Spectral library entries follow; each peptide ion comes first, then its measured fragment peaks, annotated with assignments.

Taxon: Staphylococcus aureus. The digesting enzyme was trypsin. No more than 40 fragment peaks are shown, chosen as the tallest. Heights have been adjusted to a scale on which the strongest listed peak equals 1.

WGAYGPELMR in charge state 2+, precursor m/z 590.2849
702.361 (1.00) (y6)
159.092 (1.00) (immonium W)
993.482 (0.73) (y9)
865.423 (0.66) (y7)
244.108 (0.63) (b2)
315.145 (0.46) (b3)
130.065 (0.40)
936.460 (0.38) (y8)
170.060 (0.38)
645.339 (0.36) (y5)
136.076 (0.27) (immonium Y)
581.770 (0.25) (p-17^2)
227.082 (0.24)
270.124 (0.23)
298.119 (0.21)
132.081 (0.16)
175.119 (0.15) (y1)
129.102 (0.14)
433.182 (0.11)
419.245 (0.11) (y3)
110.072 (0.11)
323.174 (0.10) (y5^2)
207.113 (0.09)
546.253 (0.08)
84.081 (0.08)
559.800 (0.08)
86.097 (0.07) (immonium L/I)
199.087 (0.06)
1048.474 (0.06)
85.011 (0.06)
461.180 (0.06)
147.113 (0.05)
306.159 (0.05) (y2)
685.336 (0.05) (y6-17)
301.130 (0.05)
97.717 (0.04)
120.081 (0.04)
234.022 (0.04)
450.212 (0.04)
362.160 (0.04)
Assignment confidence: 99%

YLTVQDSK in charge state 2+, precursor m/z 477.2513
136.076 (1.00) (immonium Y)
249.160 (0.65) (a2)
86.097 (0.47) (immonium L/I)
677.348 (0.34) (y6)
234.145 (0.21) (y2)
129.103 (0.13) (y1-18)
277.154 (0.13) (b2)
84.081 (0.08) (immonium K-17)
460.206 (0.07) (y4-17)
576.299 (0.07) (y5)
790.437 (0.07) (y7)
120.081 (0.07)
349.172 (0.06) (y3)
459.220 (0.06) (y4-18)
68.542 (0.05)
147.113 (0.05) (y1)
68.537 (0.05)
201.124 (0.05) (int. TV)
173.129 (0.04) (int. TV-28)
84.045 (0.04) (immonium Q-17)
333.174 (0.04)
244.093 (0.04) (int. QD)
70.066 (0.04)
178.053 (0.03)
72.081 (0.03) (immonium V)
148.061 (0.03)
101.071 (0.03) (immonium Q)
68.548 (0.03)
130.087 (0.03) (y1-17)
175.120 (0.03)
127.087 (0.03)
580.248 (0.03)
693.335 (0.03)
91.055 (0.03)
228.135 (0.03) (int. VQ)
442.198 (0.02)
329.182 (0.02) (int. TVQ)
152.057 (0.02)
210.026 (0.02)
216.136 (0.02) (y2-18)
Assignment confidence: 99%